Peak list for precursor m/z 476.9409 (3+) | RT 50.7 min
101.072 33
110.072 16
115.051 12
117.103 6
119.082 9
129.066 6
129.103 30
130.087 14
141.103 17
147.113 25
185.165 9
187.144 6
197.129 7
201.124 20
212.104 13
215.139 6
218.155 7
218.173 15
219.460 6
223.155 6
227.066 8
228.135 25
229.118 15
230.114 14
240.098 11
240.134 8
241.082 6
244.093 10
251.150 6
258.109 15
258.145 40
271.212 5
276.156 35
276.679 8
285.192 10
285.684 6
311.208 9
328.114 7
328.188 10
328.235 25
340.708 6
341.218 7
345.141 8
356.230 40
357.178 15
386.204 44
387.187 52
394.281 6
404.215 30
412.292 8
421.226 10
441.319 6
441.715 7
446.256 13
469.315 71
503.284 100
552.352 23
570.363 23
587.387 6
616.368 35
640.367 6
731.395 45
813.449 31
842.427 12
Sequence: K[GG]LLTQDLVQEK (toss-up); else K[GG]LITQDLVQEK (toss-up)
Peak annotations under the best match:
147.11: y1+
276.16: y2+
404.22: y3+
503.28: y4+
616.37: y5+
731.40: y6+
356.23: b2+
469.32: b3+
570.36: b4+
285.68: b4++
813.45: b6+
129.10: y1-H2O+
130.09: y1-NH3+
258.15: y2-H2O+
386.20: y3-H2O+
387.19: y3-NH3+
842.43: y7-NH3+
421.23: y7-H2O++
552.35: b4-H2O+
276.68: b4-H2O++
340.71: b5-H2O++
328.24: a2+
441.32: a3+
187.14: internal LT-CO
197.13: internal LT-H2O
201.12: internal DL-CO
212.10: internal TQ-H2O
215.14: internal LT
228.14: internal VQ
229.12: internal DL
230.11: internal TQ
240.10: internal QE-H2O
244.09: internal QD
258.11: internal QE
328.19: internal DLV
341.22: internal LVQ
345.14: internal TQD
357.18: internal QDL
101.07: immonium Q

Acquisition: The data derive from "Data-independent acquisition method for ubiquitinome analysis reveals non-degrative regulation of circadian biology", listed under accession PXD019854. Sample: Homo sapiens. Enzyme used for proteolysis: trypsin. Data were collected with HCD fragmentation on Q Exactive.